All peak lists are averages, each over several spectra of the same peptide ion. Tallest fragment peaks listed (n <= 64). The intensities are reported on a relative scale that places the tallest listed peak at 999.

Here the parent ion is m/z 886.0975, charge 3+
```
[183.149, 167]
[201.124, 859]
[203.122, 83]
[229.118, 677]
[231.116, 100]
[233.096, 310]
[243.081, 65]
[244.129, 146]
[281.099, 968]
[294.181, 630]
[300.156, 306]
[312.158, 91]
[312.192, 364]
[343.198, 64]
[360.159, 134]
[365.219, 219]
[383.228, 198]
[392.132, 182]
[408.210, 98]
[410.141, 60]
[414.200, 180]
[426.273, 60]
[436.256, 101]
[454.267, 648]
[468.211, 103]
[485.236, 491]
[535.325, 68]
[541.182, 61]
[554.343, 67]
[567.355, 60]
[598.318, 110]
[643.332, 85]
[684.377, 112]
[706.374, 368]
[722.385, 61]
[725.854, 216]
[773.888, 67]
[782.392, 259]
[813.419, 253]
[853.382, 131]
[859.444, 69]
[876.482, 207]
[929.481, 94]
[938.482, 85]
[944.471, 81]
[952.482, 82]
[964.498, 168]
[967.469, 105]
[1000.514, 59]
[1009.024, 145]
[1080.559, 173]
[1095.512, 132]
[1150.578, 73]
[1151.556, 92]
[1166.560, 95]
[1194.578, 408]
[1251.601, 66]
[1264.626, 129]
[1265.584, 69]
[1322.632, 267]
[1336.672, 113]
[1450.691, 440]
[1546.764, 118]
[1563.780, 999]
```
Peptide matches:
1. DLANALDTSHGVGAQLPLTAAVMEMM - 99%
Formula: C112H186N30O38S3; Matched intensity: 73%; Bond coverage: 15 of 25; Source protein: 2-hydroxy-3-oxopropionate reductase (garR, P0ABQ2); Residues: 239-264; Species: Escherichia coli; Residues whose order the peaks leave open: D1-L2, D7-G11, P17-A21
Annotated peaks: a2 (201.124), int. VM-CO (203.122), b2 (229.118), int. VM (231.116), int. TAA (244.129), y2 (281.099), int. PLT-H2O (294.181), b3 (300.156), int. PLT (312.192), int. TAAV (343.198), int. VME (360.159), int. PLTA (383.228), y3-H2O (392.132), y3 (410.141), b4 (414.200), int. PLTAA (454.267), b5-NH3 (468.211), b5 (485.236), y4 (541.182), b6 (598.318), b15++ (725.854), b16-NH3++ (773.888), b16++ (782.392), b19-NH3++ (929.481), b20-H2O++ (964.498), b21-NH3++ (1000.514), b21++ (1009.024), b11 (1095.512), b12 (1194.578), b13 (1251.601), b14 (1322.632), b15 (1450.691), b16-NH3 (1546.764), b16 (1563.780)

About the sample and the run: Sample: Escherichia coli. Acquired with HCD fragmentation.